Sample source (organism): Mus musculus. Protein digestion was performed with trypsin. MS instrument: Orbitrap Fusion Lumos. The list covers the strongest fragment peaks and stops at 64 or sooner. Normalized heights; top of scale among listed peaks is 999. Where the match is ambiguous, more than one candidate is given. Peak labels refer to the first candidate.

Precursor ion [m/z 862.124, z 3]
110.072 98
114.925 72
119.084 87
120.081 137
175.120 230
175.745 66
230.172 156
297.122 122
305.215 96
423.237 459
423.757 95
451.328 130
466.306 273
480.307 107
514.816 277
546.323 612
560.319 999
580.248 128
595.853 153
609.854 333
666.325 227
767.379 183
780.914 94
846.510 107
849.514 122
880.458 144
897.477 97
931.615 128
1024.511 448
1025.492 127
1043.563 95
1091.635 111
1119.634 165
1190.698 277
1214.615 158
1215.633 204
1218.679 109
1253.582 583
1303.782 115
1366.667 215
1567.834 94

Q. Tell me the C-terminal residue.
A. Arginine, i.e. R.

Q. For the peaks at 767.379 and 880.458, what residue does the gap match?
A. Gap: 113.079 | Match: leucine or isoleucine (L/I) | Residue mass: 113.084

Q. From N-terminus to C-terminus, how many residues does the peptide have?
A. 22 residues long.

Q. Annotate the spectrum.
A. 560.319 b7++, 1253.582 y13, 423.237 y3, 1024.511 y10, 609.854 b8++, 175.120 y1, 666.325 y6, 1366.667 y14, 767.379 y7, 1119.634 b7, 880.458 y8, 120.081 F immonium, 1091.635 a7, 846.510 b5, 480.307 b6++, 305.215 intact tag, 423.757 b5++

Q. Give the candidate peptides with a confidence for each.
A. (+304.21)-RGITNLC(+57.02)VIGGDGSLTGADTFR, probability 99%

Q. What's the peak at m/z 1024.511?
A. That's y10 at m/z 1024.511, in other words the last 10 residues (GSLTGADTFR), charge 1+.

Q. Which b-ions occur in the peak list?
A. b5, b6, b7 and b8.